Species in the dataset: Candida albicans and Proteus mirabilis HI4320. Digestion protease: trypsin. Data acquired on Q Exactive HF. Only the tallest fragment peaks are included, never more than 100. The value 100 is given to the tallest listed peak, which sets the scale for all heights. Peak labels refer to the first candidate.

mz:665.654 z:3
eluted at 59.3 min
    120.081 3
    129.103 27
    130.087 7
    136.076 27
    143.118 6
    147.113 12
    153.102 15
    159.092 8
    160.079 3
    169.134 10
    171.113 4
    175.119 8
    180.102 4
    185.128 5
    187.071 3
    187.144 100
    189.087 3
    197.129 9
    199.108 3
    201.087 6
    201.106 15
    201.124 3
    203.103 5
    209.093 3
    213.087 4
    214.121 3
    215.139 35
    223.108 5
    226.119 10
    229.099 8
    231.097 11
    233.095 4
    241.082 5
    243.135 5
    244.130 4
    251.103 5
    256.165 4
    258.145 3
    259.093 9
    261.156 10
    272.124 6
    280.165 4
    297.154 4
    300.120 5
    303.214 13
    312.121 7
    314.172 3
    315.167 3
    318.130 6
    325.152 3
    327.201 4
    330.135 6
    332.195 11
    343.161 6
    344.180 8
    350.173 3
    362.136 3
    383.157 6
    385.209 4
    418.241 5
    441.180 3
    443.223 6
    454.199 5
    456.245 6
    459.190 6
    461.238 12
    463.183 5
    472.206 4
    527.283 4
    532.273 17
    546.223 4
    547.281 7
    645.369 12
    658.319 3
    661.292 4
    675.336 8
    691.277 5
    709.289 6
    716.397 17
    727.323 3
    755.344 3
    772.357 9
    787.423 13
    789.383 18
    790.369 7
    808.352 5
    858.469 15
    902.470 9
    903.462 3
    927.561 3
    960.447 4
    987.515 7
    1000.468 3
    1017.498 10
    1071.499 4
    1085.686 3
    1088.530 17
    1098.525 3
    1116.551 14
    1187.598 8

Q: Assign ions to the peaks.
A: 147.11 -> y1 +K; 303.21 -> y2 +R; 418.24 -> y3 +D; 547.28 -> y4 +E; 675.34 -> y5 +Q; 789.38 -> y6 +N; 902.47 -> y7 +I; 1017.50 -> y8 +D; 1088.53 -> y9 +A; 1187.60 -> y10 +V; 197.13 -> b2 +VP; 808.35 -> b7; 129.10 -> y1-H2O; 130.09 -> y1-NH3; 658.32 -> y5-NH3; 772.36 -> y6-NH3; 443.22 -> y7-NH3^2; 1000.47 -> y8-NH3; 1071.50 -> y9-NH3; 960.45 -> b9-H2O; 169.13 -> a2; 300.12 -> internal-TES-H2O; 318.13 -> internal-TES; 343.16 -> internal-DIN; 350.17 -> internal-SYV; 362.14 -> internal-MTE; 459.19 -> internal-PMTE; 546.22 -> internal-PMTES; 709.29 -> internal-PMTESY; 136.08 -> imm. Y

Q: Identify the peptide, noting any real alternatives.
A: VPMTESYVADINQEDRK
Probability: 99%
Apparently also in the isolation window: TLEEAAALAEANK (2+), giving 215.14 -> b2; 261.16 -> y2; 332.20 -> y3; 344.18 -> b3; 461.24 -> y4; 532.27 -> y5; 716.40 -> y7; 858.47 -> y9; 987.52 -> y10; 1116.55 -> y11